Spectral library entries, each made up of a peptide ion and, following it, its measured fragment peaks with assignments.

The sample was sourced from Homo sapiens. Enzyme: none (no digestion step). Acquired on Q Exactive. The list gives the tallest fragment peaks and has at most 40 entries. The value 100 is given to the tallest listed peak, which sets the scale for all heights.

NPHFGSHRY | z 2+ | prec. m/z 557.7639
<pre>
(129.102 6)
(136.076 4) imm(Y)
(195.077 4) b2-17
(235.119 14) int. PH
(257.140 13) int. HF-28
(283.131 3)
(285.135 15) int. HF
(301.029 3)
(315.110 4)
(331.151 8) b3-18
(332.136 3) b3-17
(349.164 4) b3
(375.206 3)
(383.686 2) y6^2+
(456.233 3)
(468.686 3)
(492.240 4)
(502.249 3)
(519.733 3)
(540.738 4)
(548.824 11)
(562.275 3) y4
(582.361 3)
(602.273 3) y5-17
(603.298 5)
(619.294 54) y5
(695.442 4)
(740.352 17)
(766.362 100) y6
(781.443 3)
(796.485 3)
(868.435 6)
(903.427 93) y7
(904.417 5)
(915.537 9)
(977.566 19)
(1000.473 15) y8
(1036.476 4)
(1097.479 9)
(1114.639 14)
</pre>
Reliability: 99%

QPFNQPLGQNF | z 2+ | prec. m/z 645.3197
<pre>
(120.078 100)
(136.076 21)
(145.097 71)
(166.086 43) y1
(173.092 80)
(182.081 18)
(201.124 13)
(231.044 11)
(246.076 21)
(262.119 14) y2-18
(263.102 29) y2-17
(267.134 15)
(280.129 34) y2
(283.104 13)
(286.176 14)
(301.114 15)
(356.674 12)
(371.168 22)
(390.177 15) y3-18
(396.225 16) int. QPLG
(470.204 24) b4-17
(487.230 30) b4
(511.251 19)
(581.235 26)
(597.279 40) b5-18
(598.264 93) b5-17
(615.289 85) b5
(674.229 24)
(675.349 19) y6
(695.315 16) b6-17
(779.417 15)
(800.454 12)
(807.415 46) b7-18
(825.427 33) b7
(864.438 21) b8-18
(882.448 15) b8
(928.359 26)
(992.500 12) b9-18
(1003.383 24)
(1107.521 19) b10-17
</pre>
Reliability: 99%

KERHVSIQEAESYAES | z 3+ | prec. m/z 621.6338
<pre>
(136.076 19) imm(Y)
(173.092 3) int. EA-28
(199.071 7)
(201.087 11) int. EA
(217.082 27) y2-18
(235.091 4) y2
(288.118 5) y3-18
(650.375 3) b5
(850.485 4) b7
(978.548 8) b8
(1055.539 2)
(1107.592 13) b9
(1160.598 2)
(1178.629 20) b10
(1209.683 7)
(1275.643 4)
(1279.670 3) a11
(1289.660 5) b11-18
(1307.669 37) b11
(1359.666 4)
(1376.687 75) b12-18
(1394.693 76) b12
(1425.716 4)
(1428.711 4)
(1497.699 3)
(1499.742 4)
(1511.752 13)
(1522.749 5)
(1529.764 30) a13
(1539.752 53) b13-18
(1557.771 73) b13
(1582.787 4)
(1592.771 2)
(1600.806 15) a14
(1610.793 17) b14-18
(1628.799 100) b14
(1729.849 5) a15
(1739.824 4) b15-18
(1757.845 25) b15
(1844.882 5)
</pre>
Reliability: 98%